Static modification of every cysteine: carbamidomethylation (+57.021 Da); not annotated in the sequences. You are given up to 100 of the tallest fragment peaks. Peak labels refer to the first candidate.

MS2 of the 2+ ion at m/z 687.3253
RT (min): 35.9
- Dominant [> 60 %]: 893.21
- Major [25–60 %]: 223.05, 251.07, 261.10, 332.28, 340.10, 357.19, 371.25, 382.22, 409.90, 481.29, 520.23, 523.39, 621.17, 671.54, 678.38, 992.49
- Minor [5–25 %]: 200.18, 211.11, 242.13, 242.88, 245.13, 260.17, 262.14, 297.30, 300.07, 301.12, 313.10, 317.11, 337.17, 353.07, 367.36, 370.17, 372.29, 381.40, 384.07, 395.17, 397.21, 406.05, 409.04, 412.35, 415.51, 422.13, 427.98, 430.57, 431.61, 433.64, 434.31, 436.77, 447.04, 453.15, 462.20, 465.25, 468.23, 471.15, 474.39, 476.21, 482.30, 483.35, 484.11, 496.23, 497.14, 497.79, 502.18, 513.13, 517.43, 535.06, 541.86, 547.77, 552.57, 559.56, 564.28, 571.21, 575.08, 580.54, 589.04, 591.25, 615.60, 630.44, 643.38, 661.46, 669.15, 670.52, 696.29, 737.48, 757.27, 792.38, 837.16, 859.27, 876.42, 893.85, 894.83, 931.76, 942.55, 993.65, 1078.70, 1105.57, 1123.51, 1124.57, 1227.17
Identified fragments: 223.05 (a2), 251.07 (b2), 261.10 (y2), 332.28 (y3), 340.10 (y7(2+)), 382.22 (b3), 453.15 (a4), 481.29 (b4), 482.30 (b4 13C), 502.18 (y5-H2O), 520.23 (y5), 564.28 (b5-H2O), 621.17 (y6), 696.29 (b6), 792.38 (y8), 876.42 (y9-NH3), 992.49 (y10), 993.65 (y10 13C), 1105.57 (y11-H2O), 1123.51 (y11)
Suggested sequence: SYMVTNGTSTANK
Estimated confidence: 99%
Calculated monoisotopic mass: 1372.6293 Da; Error: +4.9 ppm; Matched intensity: 32%; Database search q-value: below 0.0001; Precursor neutral mass: 1372.636 Da; Order not fixed by the main ion series: S1-Y2, S9-T10, N12-K13

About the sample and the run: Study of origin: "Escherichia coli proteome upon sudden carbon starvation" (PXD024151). In terms of species, the sample is from Escherichia coli. Sample details: material: cells. Proteolytic enzyme: trypsin. Data were collected with CID fragmentation on LTQ Orbitrap Elite. Fragment tolerance: 0.5 m/z.